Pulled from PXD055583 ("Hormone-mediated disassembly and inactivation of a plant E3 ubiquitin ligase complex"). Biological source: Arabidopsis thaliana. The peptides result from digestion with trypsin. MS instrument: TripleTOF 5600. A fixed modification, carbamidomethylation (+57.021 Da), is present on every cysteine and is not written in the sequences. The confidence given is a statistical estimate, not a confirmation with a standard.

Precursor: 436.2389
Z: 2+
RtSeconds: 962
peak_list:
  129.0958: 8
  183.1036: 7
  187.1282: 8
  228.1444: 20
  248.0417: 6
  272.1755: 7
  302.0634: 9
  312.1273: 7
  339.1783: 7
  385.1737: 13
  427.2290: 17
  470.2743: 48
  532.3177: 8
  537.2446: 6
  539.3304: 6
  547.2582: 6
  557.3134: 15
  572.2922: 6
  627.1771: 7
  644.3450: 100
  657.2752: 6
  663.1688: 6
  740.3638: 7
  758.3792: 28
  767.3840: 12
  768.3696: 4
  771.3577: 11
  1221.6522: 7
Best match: LNSSPTPR, very strong, 99%
Mods: none
Molecular formula: C36H62N12O13
Calculated monoisotopic mass: 870.4559 Da
Precursor mass error: +8.4 ppm
Bond coverage: 5 of 7
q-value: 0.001
Observed mass: 870.463 Da
Order not fixed by the main ion series: P5-T6, P7-R8
Ions assigned: 644.3450 is y6, 470.2743 is y4, 758.3792 is y7, 427.2290 is precursor-H2O++, 557.3134 is y5, 385.1737 is b4-NH3, 272.1755 is y2